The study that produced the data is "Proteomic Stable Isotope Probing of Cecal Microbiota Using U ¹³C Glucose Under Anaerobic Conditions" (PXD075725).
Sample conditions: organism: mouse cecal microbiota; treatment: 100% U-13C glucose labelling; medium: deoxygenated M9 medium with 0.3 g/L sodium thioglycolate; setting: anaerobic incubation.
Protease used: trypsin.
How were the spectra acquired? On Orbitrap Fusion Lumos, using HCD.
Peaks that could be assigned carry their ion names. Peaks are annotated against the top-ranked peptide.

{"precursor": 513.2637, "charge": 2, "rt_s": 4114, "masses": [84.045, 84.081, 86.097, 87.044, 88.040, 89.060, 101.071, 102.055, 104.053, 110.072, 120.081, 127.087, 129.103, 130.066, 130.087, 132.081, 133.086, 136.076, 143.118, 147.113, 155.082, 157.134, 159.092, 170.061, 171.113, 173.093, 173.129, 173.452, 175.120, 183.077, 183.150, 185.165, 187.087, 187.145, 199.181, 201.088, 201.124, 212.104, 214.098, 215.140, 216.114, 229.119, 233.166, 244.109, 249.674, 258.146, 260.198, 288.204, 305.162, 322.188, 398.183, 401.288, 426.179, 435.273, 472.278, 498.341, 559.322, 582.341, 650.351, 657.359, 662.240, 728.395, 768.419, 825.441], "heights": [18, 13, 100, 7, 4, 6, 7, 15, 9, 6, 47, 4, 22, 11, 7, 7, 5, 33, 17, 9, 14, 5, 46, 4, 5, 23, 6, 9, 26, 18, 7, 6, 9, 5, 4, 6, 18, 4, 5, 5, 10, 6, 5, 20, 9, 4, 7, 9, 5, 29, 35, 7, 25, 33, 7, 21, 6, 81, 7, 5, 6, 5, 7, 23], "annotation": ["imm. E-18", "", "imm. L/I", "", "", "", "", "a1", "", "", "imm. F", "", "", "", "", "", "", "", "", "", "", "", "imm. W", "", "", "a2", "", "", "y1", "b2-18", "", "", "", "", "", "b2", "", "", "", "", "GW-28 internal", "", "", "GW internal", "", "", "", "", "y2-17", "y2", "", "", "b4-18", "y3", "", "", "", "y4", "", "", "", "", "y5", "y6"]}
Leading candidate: EAGWFIFR (confidence 99%)
Modified residues: none | Elemental formula: C51H68N12O11 | Monoisotopic mass: 1024.5131 Da | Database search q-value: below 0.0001 | Observed mass: 1024.513 Da